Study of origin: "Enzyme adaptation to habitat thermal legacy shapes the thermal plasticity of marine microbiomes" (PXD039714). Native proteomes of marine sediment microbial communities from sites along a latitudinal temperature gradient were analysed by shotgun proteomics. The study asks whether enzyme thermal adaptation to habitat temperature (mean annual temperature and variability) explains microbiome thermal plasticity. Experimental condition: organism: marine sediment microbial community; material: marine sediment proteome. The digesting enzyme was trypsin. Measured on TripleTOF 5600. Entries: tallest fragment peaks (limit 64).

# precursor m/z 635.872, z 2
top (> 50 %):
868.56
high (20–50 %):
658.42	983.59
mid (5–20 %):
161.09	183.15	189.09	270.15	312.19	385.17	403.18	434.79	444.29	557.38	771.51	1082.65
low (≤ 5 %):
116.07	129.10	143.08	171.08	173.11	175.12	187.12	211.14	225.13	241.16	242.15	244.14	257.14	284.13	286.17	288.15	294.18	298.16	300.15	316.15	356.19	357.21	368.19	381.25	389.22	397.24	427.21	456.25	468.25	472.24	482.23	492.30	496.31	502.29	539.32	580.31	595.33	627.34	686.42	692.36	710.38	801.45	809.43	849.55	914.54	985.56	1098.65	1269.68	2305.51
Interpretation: STVDPITLAVVR
Certainty: near certain, 99%
Other contenders: -
Modified residues: none | Formula: C56H99N15O18 | Matched intensity: 72% | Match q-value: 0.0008 | Stretches of unproven order: S1-T2, A9-V11
Explained peaks: 161.09 is a2, 171.08 is b2-H2O, 175.12 is y1, 189.09 is b2, 270.15 is b3-H2O, 288.15 is b3, 312.19 is internal-PIT, 316.15 is internal-TVD, 385.17 is b4-H2O, 403.18 is b4, 434.79 is y8++, 444.29 is y4, 482.23 is b5-H2O, 492.30 is y9++, 557.38 is y5, 658.42 is y6, 771.51 is y7, 809.43 is b8-H2O, 868.56 is y8, 983.59 is y9, 1082.65 is y10